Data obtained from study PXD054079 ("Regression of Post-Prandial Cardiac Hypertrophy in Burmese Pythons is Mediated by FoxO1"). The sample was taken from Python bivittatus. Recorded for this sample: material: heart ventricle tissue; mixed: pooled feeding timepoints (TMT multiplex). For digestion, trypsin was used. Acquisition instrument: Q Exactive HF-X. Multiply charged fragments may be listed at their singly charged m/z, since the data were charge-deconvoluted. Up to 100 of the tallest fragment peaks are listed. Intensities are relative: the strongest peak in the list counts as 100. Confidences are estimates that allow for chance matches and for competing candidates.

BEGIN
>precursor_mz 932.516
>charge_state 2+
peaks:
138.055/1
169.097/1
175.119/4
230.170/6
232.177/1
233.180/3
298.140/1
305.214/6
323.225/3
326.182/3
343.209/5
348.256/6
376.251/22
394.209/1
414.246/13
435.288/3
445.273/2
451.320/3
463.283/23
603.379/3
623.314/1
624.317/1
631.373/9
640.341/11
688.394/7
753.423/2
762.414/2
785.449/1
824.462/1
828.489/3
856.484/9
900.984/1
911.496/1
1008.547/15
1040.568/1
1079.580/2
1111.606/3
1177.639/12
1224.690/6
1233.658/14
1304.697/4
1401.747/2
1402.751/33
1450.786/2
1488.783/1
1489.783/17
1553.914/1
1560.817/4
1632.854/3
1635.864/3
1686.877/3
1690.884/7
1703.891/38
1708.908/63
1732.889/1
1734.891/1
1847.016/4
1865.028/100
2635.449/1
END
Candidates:
- [TMTpro]-ASPAGPAPSALPEAPAR - firm
PTMs: a TMTpro tag on the N-terminus
Monoisotopic mass: 1863.0175 Da
Intensity explained: 37%
Bonds covered: 14 of 16
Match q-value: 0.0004
Observed mass: 1863.017 Da
Residues whose order the peaks leave open: P12-E13, P15-A16
Identified fragments:
- 175.119: y1
- 298.140: int(PEA)
- 305.214: tag ion
- 326.182: y3-NH3
- 343.209: y3
- 348.256: a1
- 376.251: b1
- 394.209: int(PAGPA)
- 414.246: y4
- 435.288: a2
- 445.273: b2-H2O
- 463.283: b2
- 603.379: a4
- 623.314: y6-NH3
- 631.373: b4
- 640.341: y6
- 688.394: b5
- 753.423: y7
- 785.449: b6
- 824.462: y8
- 828.489: a7
- 856.484: b7
- 911.496: y9
- 1008.547: y10
- 1040.568: b9
- 1079.580: y11
- 1111.606: b10
- 1224.690: b11
- 1233.658: y13
- 1304.697: y14
- 1401.747: y15
- 1450.786: b13
- 1488.783: y16